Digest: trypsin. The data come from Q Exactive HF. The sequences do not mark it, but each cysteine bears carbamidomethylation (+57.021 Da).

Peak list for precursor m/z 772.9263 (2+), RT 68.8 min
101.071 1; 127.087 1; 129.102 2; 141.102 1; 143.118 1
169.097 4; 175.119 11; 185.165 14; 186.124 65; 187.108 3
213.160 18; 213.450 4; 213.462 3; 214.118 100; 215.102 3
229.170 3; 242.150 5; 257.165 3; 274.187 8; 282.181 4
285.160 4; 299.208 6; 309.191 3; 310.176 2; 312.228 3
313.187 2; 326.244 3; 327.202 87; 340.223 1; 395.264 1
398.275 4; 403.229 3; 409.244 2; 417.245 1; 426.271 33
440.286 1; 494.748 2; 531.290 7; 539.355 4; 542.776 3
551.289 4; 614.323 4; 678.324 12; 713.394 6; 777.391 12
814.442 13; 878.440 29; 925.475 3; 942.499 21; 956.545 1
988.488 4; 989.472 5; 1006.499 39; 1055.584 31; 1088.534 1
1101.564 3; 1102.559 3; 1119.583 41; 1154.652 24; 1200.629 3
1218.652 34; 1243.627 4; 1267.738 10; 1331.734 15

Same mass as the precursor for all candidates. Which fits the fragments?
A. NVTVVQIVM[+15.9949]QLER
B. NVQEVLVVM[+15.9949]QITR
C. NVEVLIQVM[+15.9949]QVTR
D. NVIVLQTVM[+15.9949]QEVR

The answer is D. The number of matched b and y ions is 4 for A, 3 for B, 3 for C and 15 for D.

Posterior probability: 99%
Matched peaks:
* 175.119 = y1
* 274.187 = y2
* 403.229 = y3
* 531.290 = y4
* 678.324 = y5
* 777.391 = y6
* 878.440 = y7
* 1006.499 = y8
* 1119.583 = y9
* 1218.652 = y10
* 1331.734 = y11
* 214.118 = b2
* 327.202 = b3
* 426.271 = b4
* 539.355 = b5
* 614.323 = y5-CH4SO
* 713.394 = y6-CH4SO
* 814.442 = y7-CH4SO
* 942.499 = y8-CH4SO
* 988.488 = y8-H2O
* 989.472 = y8-NH3
* 494.748 = y8-H2O^2
* 1055.584 = y9-CH4SO
* 1101.564 = y9-H2O
* 1102.559 = y9-NH3
* 551.289 = y9-H2O^2
* 1154.652 = y10-CH4SO
* 1200.629 = y10-H2O
* 1267.738 = y11-CH4SO
* 309.191 = b3-H2O
* 310.176 = b3-NH3
* 409.244 = b4-NH3
* 186.124 = a2
* 299.208 = a3
* 398.275 = a4
* 185.165 = VI-CO internal
* 213.160 = VI internal
* 242.150 = LQ internal
* 312.228 = VIV internal
* 326.244 = IVL internal
* 101.071 = imm(Q)